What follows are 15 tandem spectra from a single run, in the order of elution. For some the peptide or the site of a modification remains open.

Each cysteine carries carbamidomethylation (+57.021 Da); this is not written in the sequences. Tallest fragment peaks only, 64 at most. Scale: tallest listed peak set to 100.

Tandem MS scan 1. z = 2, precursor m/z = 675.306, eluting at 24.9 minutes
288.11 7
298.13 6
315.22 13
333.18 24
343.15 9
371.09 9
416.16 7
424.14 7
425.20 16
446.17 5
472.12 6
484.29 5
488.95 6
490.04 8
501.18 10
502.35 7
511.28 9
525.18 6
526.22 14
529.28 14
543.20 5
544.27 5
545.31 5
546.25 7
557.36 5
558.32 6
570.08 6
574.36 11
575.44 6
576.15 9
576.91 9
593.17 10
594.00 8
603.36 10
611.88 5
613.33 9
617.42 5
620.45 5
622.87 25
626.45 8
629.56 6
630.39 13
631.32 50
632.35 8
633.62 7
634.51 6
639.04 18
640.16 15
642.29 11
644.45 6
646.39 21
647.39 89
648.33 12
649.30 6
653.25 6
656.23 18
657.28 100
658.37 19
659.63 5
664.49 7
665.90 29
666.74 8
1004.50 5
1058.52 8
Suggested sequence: TDEDDVTASTPAK [90%]
Peak identities: y3-NH3 at 298.13; y3 at 315.22; y4 at 416.16; y6-NH3 at 557.36; y6 at 574.36; b5 at 576.15; b6-H2O at 657.28; b6-H2O isotope at 658.37; y10 at 1004.50

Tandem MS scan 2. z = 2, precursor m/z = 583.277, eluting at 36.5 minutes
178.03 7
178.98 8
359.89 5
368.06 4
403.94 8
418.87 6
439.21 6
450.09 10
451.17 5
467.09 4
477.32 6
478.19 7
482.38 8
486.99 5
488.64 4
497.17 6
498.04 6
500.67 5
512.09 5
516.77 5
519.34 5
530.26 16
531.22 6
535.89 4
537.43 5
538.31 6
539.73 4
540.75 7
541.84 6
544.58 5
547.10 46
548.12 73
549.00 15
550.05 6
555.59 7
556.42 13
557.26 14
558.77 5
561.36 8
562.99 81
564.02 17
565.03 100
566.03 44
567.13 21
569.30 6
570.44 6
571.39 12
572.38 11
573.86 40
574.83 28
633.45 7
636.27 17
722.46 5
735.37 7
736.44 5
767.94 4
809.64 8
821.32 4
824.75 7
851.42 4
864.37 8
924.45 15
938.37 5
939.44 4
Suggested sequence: TAEEVADFGAR [95%]
Peak identities: y4 at 450.09; b5 at 530.26; b5 isotope at 531.22; y5 at 565.03; y5 isotope at 566.03; parent-H2O++ at 573.86; y6 at 636.27; y7 at 735.37; y8 at 864.37

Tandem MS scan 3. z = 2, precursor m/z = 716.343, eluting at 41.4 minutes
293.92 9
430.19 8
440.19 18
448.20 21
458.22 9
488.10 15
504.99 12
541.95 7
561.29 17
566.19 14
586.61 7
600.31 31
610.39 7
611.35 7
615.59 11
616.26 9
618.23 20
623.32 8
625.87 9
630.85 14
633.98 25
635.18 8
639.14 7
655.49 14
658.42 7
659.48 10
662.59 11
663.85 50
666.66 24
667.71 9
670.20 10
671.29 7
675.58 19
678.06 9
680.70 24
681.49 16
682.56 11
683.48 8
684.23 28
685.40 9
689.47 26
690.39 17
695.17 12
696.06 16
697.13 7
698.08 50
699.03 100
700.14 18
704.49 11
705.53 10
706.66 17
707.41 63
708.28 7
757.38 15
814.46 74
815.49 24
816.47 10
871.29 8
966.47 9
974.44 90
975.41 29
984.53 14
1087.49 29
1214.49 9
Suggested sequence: ADGTLCGPVIDDAK [99%]
Peak identities: b5-H2O at 440.19; y4 at 448.20; b5 at 458.22; y5 at 561.29; b6-H2O at 600.31; b6 at 618.23; y12++ at 623.32; parent-H2O++ at 707.41; y7 at 757.38; y8 at 814.46; y8 isotope at 815.49; b9 at 871.29; b10-H2O at 966.47; y9 at 974.44; y9 isotope at 975.41; b10 at 984.53; y10 at 1087.49; b12 at 1214.49

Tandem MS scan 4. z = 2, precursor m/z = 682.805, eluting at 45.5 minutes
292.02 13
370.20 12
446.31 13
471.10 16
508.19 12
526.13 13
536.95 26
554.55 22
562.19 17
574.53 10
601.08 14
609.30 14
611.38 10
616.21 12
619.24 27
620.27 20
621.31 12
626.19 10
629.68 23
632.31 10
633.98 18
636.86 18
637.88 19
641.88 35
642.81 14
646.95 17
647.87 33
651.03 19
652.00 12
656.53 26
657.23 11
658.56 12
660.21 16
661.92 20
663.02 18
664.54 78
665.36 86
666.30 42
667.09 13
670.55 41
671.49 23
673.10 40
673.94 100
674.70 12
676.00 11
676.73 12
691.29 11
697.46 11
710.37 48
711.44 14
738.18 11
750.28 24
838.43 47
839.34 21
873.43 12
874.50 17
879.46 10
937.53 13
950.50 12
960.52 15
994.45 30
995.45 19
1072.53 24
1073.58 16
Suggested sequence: EQM(ox)SYTYDALK [90%]
Peak identities: y4 at 446.31; y9++ at 554.55; y5 at 609.30; parent-H2O++ at 673.94; y6 at 710.37; y6 isotope at 711.44; b6-H2O at 738.18; y7 at 873.43; y8 at 960.52

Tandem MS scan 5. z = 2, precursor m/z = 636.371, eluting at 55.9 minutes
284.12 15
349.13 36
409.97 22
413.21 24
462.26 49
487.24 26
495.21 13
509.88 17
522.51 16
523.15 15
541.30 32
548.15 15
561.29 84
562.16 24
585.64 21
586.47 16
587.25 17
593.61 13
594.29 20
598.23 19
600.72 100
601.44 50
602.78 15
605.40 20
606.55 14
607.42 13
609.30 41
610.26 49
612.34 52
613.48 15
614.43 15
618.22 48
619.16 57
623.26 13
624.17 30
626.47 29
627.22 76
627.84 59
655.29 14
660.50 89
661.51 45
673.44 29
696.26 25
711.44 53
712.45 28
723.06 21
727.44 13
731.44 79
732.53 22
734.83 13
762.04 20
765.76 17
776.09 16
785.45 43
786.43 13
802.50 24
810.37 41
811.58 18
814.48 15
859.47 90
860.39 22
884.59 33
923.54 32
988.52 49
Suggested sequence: LGLEGAAVVISSR [99%]
Peak identities: b3 at 284.12; y3 at 349.13; b4 at 413.21; y4 at 462.26; b6 at 541.30; y5 at 561.29; y5 isotope at 562.16; b7-H2O at 594.29; b7 at 612.34; b7 isotope at 613.48; parent-H2O++ at 627.22; y6 at 660.50; y6 isotope at 661.51; b8 at 711.44; b8 isotope at 712.45; y7 at 731.44; y7 isotope at 732.53; y8 at 802.50; b9 at 810.37; y9 at 859.47; y9 isotope at 860.39; b10 at 923.54; y10 at 988.52

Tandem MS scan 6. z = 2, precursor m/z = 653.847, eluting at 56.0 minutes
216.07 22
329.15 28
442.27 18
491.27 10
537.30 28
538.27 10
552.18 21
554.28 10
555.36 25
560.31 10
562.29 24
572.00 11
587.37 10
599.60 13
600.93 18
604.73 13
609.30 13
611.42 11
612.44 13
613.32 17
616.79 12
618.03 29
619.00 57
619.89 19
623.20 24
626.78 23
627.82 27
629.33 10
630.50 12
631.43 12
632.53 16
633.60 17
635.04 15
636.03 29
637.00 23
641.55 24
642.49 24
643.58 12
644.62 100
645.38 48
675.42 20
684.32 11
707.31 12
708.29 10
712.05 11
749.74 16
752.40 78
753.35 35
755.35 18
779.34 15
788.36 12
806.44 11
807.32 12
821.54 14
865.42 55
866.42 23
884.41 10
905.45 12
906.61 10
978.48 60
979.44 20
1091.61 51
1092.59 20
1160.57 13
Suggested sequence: SQIILEAEEFK [99%]
Peak identities: b2 at 216.07; b3 at 329.15; b4 at 442.27; b5-H2O at 537.30; y4 at 552.18; b5 at 555.36; y5 at 623.20; parent-H2O++ at 644.62; b6 at 684.32; y6 at 752.40; y6 isotope at 753.35; b7 at 755.35; y7 at 865.42; b8 at 884.41; y8 at 978.48; y8 isotope at 979.44; y9 at 1091.61; y9 isotope at 1092.59; b10 at 1160.57

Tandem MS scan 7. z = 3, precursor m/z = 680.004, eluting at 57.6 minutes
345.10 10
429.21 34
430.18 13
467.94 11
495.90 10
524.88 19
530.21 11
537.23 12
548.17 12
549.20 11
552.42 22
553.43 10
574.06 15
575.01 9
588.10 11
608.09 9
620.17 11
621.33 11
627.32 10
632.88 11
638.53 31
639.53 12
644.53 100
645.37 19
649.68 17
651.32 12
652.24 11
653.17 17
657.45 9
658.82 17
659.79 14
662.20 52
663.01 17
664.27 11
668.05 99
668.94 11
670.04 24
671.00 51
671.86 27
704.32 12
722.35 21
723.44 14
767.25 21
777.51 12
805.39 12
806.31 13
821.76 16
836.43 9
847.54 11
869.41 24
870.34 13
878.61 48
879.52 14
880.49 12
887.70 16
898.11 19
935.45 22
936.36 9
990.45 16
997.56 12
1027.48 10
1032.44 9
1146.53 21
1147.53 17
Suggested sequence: TYNSAADLVLGQTTEETPK [99%]
Peak identities: y3 at 345.10; y9++ at 495.90; b10++ at 524.88; b5 at 537.23; y10++ at 552.42; y12++ or b13-H2O++ at 658.82; b13++ at 668.05; y6 at 704.32; y7 at 805.39; b8 at 836.43; b16++ at 847.54; y17-H2O++ at 878.61; y17++ at 887.70; b17++ at 898.11; b9 at 935.45; b9 isotope at 936.36; y9 at 990.45

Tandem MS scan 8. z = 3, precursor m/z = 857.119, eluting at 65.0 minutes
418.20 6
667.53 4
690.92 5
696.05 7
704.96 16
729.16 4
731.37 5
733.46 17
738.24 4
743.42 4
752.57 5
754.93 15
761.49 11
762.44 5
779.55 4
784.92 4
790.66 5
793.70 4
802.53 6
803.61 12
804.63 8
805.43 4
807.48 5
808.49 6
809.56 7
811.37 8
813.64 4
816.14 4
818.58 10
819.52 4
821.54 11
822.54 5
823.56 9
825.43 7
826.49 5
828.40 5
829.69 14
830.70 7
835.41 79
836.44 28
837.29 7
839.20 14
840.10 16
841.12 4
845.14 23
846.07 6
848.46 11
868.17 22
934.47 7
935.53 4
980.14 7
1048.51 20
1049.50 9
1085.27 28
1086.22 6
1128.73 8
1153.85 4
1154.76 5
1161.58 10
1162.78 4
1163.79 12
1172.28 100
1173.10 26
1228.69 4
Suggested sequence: IISSPLTMASHGNVLNVPAYETVR [50%]; or IISSPLTMASHGNVINVPAYETVR [50%]
Peak identities (best match): b14++ at 704.96; y6 at 738.24; b15++ at 761.49; y14++ at 784.92; b16++ at 818.58; b8-H2O at 825.43; b8-H2O isotope at 826.49; y15++ at 828.40; y7 at 835.41; y7 isotope at 836.44; b17++ at 868.17; y8 at 934.47; y8 isotope at 935.53; y18++ at 980.14; y9 at 1048.51; y9 isotope at 1049.50; y20++ at 1085.27; y21++ at 1128.73; y10 at 1161.58; y10 isotope at 1162.78; y22++ at 1172.28; y23++ at 1228.69

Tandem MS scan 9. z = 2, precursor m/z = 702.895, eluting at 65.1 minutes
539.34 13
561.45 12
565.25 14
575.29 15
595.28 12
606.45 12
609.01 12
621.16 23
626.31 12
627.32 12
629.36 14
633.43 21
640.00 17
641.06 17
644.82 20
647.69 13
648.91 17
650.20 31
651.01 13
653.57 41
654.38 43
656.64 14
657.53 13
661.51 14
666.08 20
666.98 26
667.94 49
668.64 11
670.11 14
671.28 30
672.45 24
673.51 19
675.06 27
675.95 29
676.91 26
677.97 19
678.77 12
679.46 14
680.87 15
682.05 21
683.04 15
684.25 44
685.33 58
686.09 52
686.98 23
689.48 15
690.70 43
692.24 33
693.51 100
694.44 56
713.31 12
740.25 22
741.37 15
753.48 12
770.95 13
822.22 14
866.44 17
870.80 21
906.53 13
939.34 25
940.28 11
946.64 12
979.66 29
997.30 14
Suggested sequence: LLAQLSSAGLFER [90%]
Peak identities: b5 at 539.34; y5 at 621.16; b6 at 626.31; y6 at 692.24; parent-H2O++ at 693.51; b7 at 713.31; y8 at 866.44

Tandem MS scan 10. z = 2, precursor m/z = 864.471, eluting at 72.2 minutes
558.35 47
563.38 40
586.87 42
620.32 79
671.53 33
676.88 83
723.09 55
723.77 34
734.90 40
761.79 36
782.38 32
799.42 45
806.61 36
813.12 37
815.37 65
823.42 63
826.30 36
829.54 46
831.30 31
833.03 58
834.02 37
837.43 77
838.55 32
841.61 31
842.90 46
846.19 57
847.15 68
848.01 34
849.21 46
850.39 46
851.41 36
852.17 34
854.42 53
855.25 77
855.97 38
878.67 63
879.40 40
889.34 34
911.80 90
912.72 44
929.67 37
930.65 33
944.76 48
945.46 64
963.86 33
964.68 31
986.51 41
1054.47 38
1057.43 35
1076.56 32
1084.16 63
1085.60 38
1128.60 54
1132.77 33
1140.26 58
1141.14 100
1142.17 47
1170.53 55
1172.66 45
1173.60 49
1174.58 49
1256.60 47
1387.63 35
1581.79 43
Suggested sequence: VQLMQEEAQLGQLLK [99%]
Peak identities: y5 at 558.35; y6 at 671.53; y7 at 799.42; parent-H2O++ at 855.25; b9 at 1057.43; y10 at 1128.60; b10 at 1170.53; y11 at 1256.60; y12 at 1387.63; b14 at 1581.79

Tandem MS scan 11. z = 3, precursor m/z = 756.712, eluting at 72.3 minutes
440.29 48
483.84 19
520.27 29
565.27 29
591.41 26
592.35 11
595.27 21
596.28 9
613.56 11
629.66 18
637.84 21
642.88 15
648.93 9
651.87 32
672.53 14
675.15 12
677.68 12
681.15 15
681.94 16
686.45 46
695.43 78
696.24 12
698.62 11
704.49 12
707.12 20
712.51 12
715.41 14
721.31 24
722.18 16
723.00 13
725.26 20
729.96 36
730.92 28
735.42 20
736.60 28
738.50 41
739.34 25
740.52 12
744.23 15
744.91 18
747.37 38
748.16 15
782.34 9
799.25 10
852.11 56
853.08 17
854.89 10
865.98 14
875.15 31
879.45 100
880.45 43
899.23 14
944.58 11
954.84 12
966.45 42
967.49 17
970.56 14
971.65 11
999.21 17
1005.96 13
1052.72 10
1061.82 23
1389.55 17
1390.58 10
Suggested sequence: YIEHAMSIEDLSPYVPLYK [90%]
Peak identities: y7++ at 440.29; y8++ at 483.84; y4 at 520.27; b10++ at 595.27; b11-H2O++ at 642.88; b11++ at 651.87; b12-H2O++ at 686.45; b12++ at 695.43; b13++ at 744.23; y6 at 782.34; b15-H2O++ at 865.98; b15++ at 875.15; y7 at 879.45; y7 isotope at 880.45; y8 at 966.45; y8 isotope at 967.49; b18++ at 1061.82; b12 at 1389.55; b12 isotope at 1390.58

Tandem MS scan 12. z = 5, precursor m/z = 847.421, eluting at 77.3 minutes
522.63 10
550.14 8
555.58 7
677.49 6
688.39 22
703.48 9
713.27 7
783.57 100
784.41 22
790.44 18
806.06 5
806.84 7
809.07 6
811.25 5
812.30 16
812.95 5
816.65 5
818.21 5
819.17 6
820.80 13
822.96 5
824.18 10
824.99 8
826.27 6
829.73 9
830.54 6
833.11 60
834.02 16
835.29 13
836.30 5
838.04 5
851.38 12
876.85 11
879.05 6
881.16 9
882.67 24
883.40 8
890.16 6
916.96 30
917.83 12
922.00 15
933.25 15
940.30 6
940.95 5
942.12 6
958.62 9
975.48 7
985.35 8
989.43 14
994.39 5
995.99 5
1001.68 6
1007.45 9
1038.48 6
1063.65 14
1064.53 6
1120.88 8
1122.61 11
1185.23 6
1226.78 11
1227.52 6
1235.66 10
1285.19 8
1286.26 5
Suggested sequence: YDGDVYPALYEEAWKDPLNETVVPDGYQEHLRPLLK [90%]
Peak identities: b5 at 550.14; y11++ at 677.49; y18+++ at 703.48; b6 at 713.27; y13++ at 783.57; y14++ at 833.11; y15++ at 882.67; y16++ at 933.25; b16++ at 958.62; b9 at 994.39; b18++ at 1063.65; b19++ at 1120.88; b20++ at 1185.23; b21-H2O++ at 1226.78; b21++ at 1235.66; b22++ at 1285.19

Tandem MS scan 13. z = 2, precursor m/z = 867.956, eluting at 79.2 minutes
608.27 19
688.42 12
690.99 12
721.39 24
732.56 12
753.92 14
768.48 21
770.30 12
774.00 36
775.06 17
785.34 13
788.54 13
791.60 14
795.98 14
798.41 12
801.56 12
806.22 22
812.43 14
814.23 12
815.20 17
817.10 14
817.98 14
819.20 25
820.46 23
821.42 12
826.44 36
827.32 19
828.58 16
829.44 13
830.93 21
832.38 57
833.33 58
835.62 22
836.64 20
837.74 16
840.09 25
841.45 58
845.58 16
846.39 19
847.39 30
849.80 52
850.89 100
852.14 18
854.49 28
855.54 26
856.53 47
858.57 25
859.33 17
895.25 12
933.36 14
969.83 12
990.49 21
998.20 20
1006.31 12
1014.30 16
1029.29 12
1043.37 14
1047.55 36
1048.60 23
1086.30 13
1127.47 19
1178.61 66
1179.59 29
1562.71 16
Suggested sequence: IDQSIMGGLVIEFGQK [99%]
Peak identities: y5 at 608.27; b6 at 688.42; y6 at 721.39; y14++ at 753.92; b8-NH3 at 785.34; y7 at 820.46; y7 isotope at 821.42; y9 at 990.49; y10 at 1047.55; y10 isotope at 1048.60; b11 at 1127.47; y11 at 1178.61; y11 isotope at 1179.59

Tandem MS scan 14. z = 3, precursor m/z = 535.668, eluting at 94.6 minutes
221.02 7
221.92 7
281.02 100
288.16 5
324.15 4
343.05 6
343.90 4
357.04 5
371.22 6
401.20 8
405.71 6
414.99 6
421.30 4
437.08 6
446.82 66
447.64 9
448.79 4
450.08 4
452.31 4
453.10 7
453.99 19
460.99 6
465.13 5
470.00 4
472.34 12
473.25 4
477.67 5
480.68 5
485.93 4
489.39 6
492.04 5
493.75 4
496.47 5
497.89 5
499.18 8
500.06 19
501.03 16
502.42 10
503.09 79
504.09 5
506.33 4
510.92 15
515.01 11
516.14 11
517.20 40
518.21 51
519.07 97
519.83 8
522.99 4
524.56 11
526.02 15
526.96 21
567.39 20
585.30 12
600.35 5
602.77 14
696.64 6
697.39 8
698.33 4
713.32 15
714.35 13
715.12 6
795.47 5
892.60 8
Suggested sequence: VLLGGCIPPLLALLR [99%]
Peak identities: y2 at 288.16; y3 at 401.20; y8++ at 446.82; y4 at 472.34; y4 isotope at 473.25; y9++ at 503.09; b10++ at 510.92; b11++ or y5-H2O at 567.39; y5 at 585.30; b6 at 600.35; b12++ at 602.77; b7 at 713.32; y7 at 795.47; y8 at 892.60

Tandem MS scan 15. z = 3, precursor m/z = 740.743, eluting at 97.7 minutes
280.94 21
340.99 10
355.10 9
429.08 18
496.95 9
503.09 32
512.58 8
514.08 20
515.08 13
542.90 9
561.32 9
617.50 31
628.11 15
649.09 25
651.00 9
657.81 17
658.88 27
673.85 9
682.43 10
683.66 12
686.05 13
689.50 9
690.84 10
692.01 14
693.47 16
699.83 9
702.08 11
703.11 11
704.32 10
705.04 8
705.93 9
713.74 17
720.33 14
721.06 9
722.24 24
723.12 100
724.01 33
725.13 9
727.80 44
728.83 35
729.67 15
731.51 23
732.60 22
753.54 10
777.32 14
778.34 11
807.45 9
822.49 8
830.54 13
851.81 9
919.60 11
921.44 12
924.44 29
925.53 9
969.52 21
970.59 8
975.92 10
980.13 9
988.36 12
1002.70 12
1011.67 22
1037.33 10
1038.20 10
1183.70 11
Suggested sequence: VVALLDAASFPVLFDTSLVDK [99%]
Peak identities: b11++ at 542.90; y5 at 561.32; y11++ at 617.50; b13++ at 649.09; b7 at 682.43; y12++ at 690.84; b8 at 753.54; y7 at 777.32; b9-H2O at 822.49; b16++ at 830.54; y17++ at 919.60; y8 at 924.44; y8 isotope at 925.53; y18++ at 975.92; b19++ at 980.13; y19++ at 1011.67; b12 at 1183.70

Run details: Enzyme: trypsin. For these spectra the fragmentation method was CID. Fragments were measured at unit resolution, so match them within 0.5 m/z.